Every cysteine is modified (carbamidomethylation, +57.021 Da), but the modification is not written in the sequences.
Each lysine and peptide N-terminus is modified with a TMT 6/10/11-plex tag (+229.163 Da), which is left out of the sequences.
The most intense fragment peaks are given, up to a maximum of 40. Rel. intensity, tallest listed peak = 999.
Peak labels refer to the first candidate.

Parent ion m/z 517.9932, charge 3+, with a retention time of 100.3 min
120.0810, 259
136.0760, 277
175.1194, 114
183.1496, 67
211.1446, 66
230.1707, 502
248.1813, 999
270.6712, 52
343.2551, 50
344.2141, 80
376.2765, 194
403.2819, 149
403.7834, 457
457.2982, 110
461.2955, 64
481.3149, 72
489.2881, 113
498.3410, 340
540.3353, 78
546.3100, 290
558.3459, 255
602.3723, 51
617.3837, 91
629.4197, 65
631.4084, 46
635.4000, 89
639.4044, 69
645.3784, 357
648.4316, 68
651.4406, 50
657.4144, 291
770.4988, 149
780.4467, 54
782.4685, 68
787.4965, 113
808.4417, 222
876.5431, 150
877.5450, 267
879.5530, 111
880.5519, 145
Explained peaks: 175.1194 = y1 +R | 498.3410 = y4 +PLL | 635.4000 = y5 +H | 782.4685 = y6 +F | 344.2141 = b1 +N | 457.2982 = b2 +I | 558.3459 = b3 +T | 657.4144 = b4 +V | 770.4988 = b5 +I | 481.3149 = y4-NH3 | 540.3353 = b3-H2O | 639.4044 = b4-H2O | 629.4197 = a4 | 120.0810 = imm. F | 230.1707 = cleaved tag
First choice: NITVIFHPLLR
Confidence: 0.99
PTMs: only the fixed ones; Calculated mass: 1550.9500 Da; Mass error: +5.0 ppm; Intensity explained: 36%; Cleavages seen: 8 of 10; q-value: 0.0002; Neutral mass: 1550.958 Da; Order taken from the database: P8-L10

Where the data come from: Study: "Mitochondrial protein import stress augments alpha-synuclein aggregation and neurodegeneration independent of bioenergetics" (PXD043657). Sample source (organism): Mus musculus. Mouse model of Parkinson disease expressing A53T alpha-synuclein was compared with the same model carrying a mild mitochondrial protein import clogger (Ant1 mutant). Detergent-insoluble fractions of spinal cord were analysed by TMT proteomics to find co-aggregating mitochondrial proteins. Cleaved with trypsin. The mass spectrometer used for acquisition was Orbitrap Fusion Lumos.